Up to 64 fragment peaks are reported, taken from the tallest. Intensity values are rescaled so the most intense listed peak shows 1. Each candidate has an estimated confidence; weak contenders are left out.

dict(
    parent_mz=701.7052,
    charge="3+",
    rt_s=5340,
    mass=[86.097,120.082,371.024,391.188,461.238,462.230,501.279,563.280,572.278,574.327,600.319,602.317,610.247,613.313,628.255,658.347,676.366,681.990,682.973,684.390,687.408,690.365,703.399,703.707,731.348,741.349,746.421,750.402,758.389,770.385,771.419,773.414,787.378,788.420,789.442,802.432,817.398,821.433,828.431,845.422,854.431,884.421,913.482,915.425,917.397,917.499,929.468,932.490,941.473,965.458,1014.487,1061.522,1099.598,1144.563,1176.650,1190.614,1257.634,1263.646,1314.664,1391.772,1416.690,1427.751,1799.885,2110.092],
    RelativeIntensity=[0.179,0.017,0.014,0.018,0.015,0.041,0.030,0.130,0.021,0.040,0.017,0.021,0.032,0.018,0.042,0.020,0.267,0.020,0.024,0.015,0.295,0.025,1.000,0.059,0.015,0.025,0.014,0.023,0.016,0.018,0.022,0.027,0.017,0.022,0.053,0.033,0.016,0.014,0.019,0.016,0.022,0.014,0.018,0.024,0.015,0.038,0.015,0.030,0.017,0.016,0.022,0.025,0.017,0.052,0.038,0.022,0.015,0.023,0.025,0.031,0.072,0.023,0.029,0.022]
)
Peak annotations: 86.10 immonium L/I, 391.19 y3, 461.24 b4, 462.23 y4, 563.28 y5, 574.33 b5, 628.26 int. PEEGSQ, 658.35 y6-18, 676.37 y6, 687.41 b6, 789.44 y7, 917.50 y8, 1190.61 y11, 1314.66 b12, 1416.69 y13, 1427.75 b13
Top hit: LISM[Oxidation]LIPEEGSQILTASER, probability 0.50; else LISM[Oxidation]IIPEEGSQILTASER, probability 0.50
Neutral mass: 2102.094 Da

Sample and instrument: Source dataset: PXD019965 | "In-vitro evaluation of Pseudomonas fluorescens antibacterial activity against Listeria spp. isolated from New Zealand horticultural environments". Species sampled: Pseudomonas fluorescens. Experimental condition: material: cells; medium: BHI broth; time: 24 h growth; extract: whole-cell lysate, tryptic digest. Cleavage enzyme: trypsin. These spectra were measured on TripleTOF 6600.